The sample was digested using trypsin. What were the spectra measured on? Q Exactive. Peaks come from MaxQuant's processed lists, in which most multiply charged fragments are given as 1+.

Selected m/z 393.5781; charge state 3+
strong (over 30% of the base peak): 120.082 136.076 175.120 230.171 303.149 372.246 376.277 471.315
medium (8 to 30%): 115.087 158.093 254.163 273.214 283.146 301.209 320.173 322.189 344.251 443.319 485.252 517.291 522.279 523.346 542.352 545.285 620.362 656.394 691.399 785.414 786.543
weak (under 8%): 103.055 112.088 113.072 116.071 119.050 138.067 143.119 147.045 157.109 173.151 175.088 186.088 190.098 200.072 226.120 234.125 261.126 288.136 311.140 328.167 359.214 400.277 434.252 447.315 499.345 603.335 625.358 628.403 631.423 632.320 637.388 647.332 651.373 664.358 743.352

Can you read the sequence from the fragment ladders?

With a charge of 3+, the precursor at m/z 393.5781 amounts to 1177.712 Da as a neutral molecule.

y ladder, read from the C-terminal end, beginning with water plus a proton (19.018):
y1 376.277: +357.259 = K(+229.16)
y2 523.346: +147.069 = F
y3 637.388: +114.042 = N
Difference between MH+ and the last y ion: 541.33 = a stretch of undetermined residues

For the b series, read from the N-terminus and start from a proton (1.007):
b1 301.209: +300.202 = A with the terminal +229.16
b2 372.246: +71.037 = A
b3 471.315: +99.069 = V
b4 542.352: +71.037 = A
b5 656.394: +114.042 = N
Mass difference, last b ion to MH+ minus H2O: 504.32 = a mass that would fit F + K(+229.16)

The match is [+229.1629]-AAVANFK[+229.1629] (calculated mass 1177.722 Da).

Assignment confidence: 90%
Peaks accounted for: 120.082 [F immonium] | 372.246 [b2+] | 376.277 [y1+] | 471.315 [b3+] | 230.171 [whole tag] | 301.209 [b1+] | 620.362 [y3-NH3+] | 523.346 [y2+] | 542.352 [b4+] | 344.251 [a2+] | 443.319 [a3+] | 691.399 [y4-NH3+] | 158.093 [internal AN-CO] | 656.394 [b5+] | 273.214 [a1+] | 637.388 [y3+] | 186.088 [internal AN] | 628.403 [a5+]